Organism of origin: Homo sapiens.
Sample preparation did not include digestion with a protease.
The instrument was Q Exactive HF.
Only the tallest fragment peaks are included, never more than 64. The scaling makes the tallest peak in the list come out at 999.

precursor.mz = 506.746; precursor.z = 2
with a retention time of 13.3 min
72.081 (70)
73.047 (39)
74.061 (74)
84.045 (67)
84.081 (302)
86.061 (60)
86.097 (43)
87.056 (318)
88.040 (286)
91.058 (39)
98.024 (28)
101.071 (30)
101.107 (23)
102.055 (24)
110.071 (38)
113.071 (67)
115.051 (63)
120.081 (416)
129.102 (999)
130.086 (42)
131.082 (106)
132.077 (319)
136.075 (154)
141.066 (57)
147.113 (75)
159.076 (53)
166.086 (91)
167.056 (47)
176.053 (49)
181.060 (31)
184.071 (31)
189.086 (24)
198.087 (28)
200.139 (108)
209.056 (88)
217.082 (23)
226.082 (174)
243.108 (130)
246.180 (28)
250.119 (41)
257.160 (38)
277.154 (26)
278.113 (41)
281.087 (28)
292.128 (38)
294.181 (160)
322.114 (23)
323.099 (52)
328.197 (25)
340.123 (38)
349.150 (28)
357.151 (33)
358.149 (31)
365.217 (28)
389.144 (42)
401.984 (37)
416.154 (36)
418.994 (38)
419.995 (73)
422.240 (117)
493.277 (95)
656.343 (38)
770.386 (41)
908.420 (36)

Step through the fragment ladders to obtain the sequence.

For precursor m/z 506.746 and charge 2+: neutral mass 1011.477 Da.

y ladder (C-terminus first), start = water + proton (19.018):
y1 166.086: +147.068 = F
y2 294.181: +128.095 = K
y3 365.217: +71.036 = A
y4 422.240: +57.023 = G
y5 493.277: +71.037 = A
y6 656.343: +163.066 = Y
y7 770.386: +114.043 = N
From the end of the y ladder to the whole peptide (MH+): 242.10 = possibly N + Q (order not shown)

b ions, from the N-terminus, starting at a proton (1.007):
b2 243.108: +242.101 = possibly N + Q (order not shown)
b3 357.151: +114.043 = N

Result: <242.101>NYAGAKF, incomplete where a mass is shown.

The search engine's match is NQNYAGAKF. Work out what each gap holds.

242.101 Da is NQ, whose residues add up to 242.102.
Total: 1011.477 Da calculated, 1011.477 Da from the precursor.

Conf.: firm
Annotation:
- 166.086: y1
- 294.181: y2
- 365.217: y3
- 422.240: y4
- 493.277: y5
- 656.343: y6
- 770.386: y7
- 243.108: b2
- 357.151: b3
- 277.154: y2-NH3
- 226.082: b2-NH3
- 340.123: b3-NH3
- 87.056: a1
- 257.160: int(GAK)
- 292.128: int(YAG)
- 328.197: int(AGAK)
- 349.150: int(NYA)
- 84.045: immonium Q-NH3
- 84.081: immonium K-NH3
- 101.071: immonium Q
- 101.107: immonium K
- 120.081: immonium F
- 136.075: immonium Y